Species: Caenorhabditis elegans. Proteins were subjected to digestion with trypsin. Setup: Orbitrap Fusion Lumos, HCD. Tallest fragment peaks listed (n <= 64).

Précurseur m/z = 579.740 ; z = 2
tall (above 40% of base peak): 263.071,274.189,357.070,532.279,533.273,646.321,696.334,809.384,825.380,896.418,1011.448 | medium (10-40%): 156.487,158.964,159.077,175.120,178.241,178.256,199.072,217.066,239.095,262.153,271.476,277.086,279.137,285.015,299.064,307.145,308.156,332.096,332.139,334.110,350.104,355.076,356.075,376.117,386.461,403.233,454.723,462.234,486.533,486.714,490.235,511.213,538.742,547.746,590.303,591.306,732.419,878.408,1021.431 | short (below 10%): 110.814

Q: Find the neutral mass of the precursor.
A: From (m/z − 1.00728) × 2 we get 1157.465 Da.

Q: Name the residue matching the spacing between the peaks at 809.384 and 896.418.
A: They sit 87.034 apart, and that matches serine (S) (residue mass 87.032).

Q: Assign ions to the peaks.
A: 175.120 y1 +R | 274.189 y2 +V | 403.233 y3 +E | 532.279 y4 +E | 646.321 y5 +N | 809.384 y6 +Y | 896.418 y7 +S | 1011.448 y8 +D | 263.071 b2 +M(ox)D | 350.104 b3 +S | 878.408 y7-18 | 199.072 b2-64 | 332.096 b3-18 | 547.746 p-64^2+

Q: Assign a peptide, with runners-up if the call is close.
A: M(ox)DSYNEEVR [99%]

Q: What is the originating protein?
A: Probable replication factor A 73 kDa subunit (rpa-1, Q19537), residues 614 to 622.

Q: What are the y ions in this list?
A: y1, y2, y3, y4, y5, y6, y7 and y8.